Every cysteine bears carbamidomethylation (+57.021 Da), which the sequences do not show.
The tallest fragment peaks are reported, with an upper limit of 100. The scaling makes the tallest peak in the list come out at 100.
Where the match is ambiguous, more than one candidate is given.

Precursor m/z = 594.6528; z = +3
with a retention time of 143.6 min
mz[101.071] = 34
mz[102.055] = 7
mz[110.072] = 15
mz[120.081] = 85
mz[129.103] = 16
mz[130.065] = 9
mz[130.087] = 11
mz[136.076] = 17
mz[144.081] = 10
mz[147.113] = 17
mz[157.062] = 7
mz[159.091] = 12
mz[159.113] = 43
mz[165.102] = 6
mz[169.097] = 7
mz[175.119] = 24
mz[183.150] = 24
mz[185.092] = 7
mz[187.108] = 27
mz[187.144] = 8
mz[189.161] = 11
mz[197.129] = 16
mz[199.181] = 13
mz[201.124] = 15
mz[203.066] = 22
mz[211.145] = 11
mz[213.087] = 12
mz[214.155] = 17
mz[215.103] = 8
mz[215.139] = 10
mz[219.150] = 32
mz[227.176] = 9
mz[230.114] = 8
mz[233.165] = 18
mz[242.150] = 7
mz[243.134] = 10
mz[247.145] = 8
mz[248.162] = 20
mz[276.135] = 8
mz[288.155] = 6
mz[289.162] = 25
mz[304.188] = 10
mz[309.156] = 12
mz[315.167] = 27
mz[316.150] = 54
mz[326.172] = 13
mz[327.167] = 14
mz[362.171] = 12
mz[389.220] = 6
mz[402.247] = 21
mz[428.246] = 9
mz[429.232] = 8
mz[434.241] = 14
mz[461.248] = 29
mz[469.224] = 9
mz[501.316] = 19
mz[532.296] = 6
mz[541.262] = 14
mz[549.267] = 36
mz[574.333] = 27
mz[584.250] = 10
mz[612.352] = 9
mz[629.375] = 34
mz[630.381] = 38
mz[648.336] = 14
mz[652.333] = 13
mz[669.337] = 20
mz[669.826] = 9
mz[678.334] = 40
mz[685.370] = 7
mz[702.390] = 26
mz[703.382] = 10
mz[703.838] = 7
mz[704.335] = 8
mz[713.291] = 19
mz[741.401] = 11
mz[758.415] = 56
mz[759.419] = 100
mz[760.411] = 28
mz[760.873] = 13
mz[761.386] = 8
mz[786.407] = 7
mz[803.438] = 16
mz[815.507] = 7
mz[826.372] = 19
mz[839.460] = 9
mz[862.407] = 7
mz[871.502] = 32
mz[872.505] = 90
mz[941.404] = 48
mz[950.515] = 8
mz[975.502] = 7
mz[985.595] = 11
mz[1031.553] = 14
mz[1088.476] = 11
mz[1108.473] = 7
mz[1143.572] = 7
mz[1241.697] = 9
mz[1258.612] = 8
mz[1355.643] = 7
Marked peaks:
mz,ion
101.071,imm Q
175.119,y1
187.108,a2
215.103,b2
461.248,y4
541.262,b5
574.333,y5
685.370,y12²⁺
702.390,y6
786.407,y7-NH3
803.438,y7
1031.553,y9
1241.697,y11
Leading candidate: VDPTQPIDLTQLTNAR
How sure: probable, 90%
Close rivals: none close
Formula: C76H128N22O27; Mass error: +2.6 ppm; Matched intensity: 13%; Bonds covered: 9 of 15; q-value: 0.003; Source protein: Large ribosomal subunit protein uL15m (MRPL15, Q5ZKT8); Stretches of unproven order: V1-D2, P3-T4, P6-I7, D8-L9, T13-A15
Probable second peptide in the scan: SDILEQVLNR (2+, m/z 593.82): b2 203.066, y2 289.162, b3 316.150, y3 402.247, b4 429.232, y4 501.316, y5 629.375, y6 758.415, y7 871.502

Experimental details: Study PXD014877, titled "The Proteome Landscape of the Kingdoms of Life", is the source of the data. Experimental condition: organism: Gallus gallus; fraction: high-pH fraction 7. The peptides come from proteins digested with trypsin. Acquired on Q Exactive with HCD.